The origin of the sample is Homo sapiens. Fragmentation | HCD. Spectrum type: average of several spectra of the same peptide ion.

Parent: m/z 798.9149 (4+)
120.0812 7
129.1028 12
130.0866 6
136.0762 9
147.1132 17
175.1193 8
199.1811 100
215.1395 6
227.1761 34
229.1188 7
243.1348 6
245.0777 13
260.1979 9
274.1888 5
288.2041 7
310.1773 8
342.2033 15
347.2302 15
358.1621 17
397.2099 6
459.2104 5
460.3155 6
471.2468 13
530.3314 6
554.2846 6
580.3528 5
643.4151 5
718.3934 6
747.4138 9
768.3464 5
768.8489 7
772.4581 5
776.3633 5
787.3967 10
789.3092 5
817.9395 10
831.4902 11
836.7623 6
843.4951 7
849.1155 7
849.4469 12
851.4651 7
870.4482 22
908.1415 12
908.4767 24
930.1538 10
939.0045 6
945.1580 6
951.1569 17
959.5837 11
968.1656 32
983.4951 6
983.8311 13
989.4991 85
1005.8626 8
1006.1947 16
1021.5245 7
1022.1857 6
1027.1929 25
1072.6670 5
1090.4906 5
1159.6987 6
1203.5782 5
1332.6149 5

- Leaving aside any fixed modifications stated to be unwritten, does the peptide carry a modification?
  Reportable modification: yes; carbamidomethylation on C8 and oxidation on M16.

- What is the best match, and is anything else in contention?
  ILDELTLC(+57.02)RSDLEAQM(+15.99)ESLKEELLSLK
Confidence: near certain

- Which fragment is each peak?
  147.11 [y1], 260.20 [y2], 347.23 [y3], 460.32 [y4], 831.49 [y7], 959.58 [y8], 1072.67 [y9], 1159.70 [y10], 580.35 [y10++], 718.39 [y12++], 817.94 [y14++], 939.00 [y16++], 836.76 [y21+++], 870.45 [y22+++], 908.14 [y23+++], 951.16 [y24+++], 989.50 [y25+++], 1027.19 [y26+++], 227.18 [b2], 342.20 [b3], 471.25 [b4], 129.10 [y1-H2O], 130.09 [y1-NH3], 199.18 [a2], 215.14 [LT internal], 229.12 [LD internal], 243.13 [EL internal], 245.08 [DE internal], 358.16 [LDE internal], 459.21 [DELT internal], 908.48 [y23+++ isotope]

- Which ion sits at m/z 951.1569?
  The signal at m/z 951.1569 corresponds to y24+++, namely the last 24 residues (ELTLCRSDLEAQMESLKEELLSLK), charge 3+.